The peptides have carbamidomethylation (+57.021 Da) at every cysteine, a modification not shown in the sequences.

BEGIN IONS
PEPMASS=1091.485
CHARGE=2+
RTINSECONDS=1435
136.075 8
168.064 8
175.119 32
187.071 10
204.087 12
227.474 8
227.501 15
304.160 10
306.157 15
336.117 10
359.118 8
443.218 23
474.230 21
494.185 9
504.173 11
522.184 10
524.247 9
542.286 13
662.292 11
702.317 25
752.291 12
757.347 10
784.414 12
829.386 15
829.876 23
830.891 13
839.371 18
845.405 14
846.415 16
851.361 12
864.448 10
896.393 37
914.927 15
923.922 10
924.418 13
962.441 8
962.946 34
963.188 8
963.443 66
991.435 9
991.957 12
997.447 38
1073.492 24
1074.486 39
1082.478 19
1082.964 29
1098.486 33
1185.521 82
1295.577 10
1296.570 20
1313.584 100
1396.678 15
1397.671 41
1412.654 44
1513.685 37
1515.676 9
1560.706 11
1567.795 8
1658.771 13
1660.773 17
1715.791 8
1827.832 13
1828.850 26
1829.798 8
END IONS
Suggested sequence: YGDGEFTVQSTTGHCVHMR (90%)
Mods: only the fixed ones; Backbone bonds with an ion: 14 of 18; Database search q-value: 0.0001; From protein: Heterogeneous nuclear ribonucleoprotein F (HNRNPF, Q5E9J1); Precursor neutral mass: 2180.955 Da
Peak annotations: 136.075 = imm. Y, 175.119 = y1, 187.071 = int(GE), 306.157 = y2, 336.117 = b3, 359.118 = int(GDGE), 443.218 = y3, 494.185 = a5, 504.173 = b5-H2O, 522.184 = b5, 542.286 = y4, 702.317 = y5, 752.291 = b7-H2O, 757.347 = y13^2+, 830.891 = y14^2+, 839.371 = y6, 851.361 = b8-H2O, 896.393 = y7, 914.927 = y16-H2O^2+, 923.922 = y16^2+, 924.418 = y16^2+ isotope, 997.447 = y8, 1082.478 = parent-H2O^2+, 1082.964 = parent-NH3^2+, 1098.486 = y9, 1185.521 = b11, 1295.577 = y11-H2O, 1296.570 = y11-NH3, 1313.584 = y11, 1412.654 = y12, 1513.685 = y13, 1660.773 = y14, 1828.850 = y16-H2O, 1829.798 = y16-NH3

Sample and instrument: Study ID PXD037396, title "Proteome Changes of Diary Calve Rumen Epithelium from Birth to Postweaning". The sample comes from Bos taurus. Sample details: strain: Holstein; material: rumen epithelium. Digested with trypsin. The fragmentation method was HCD, and the measurements were made on Q Exactive HF.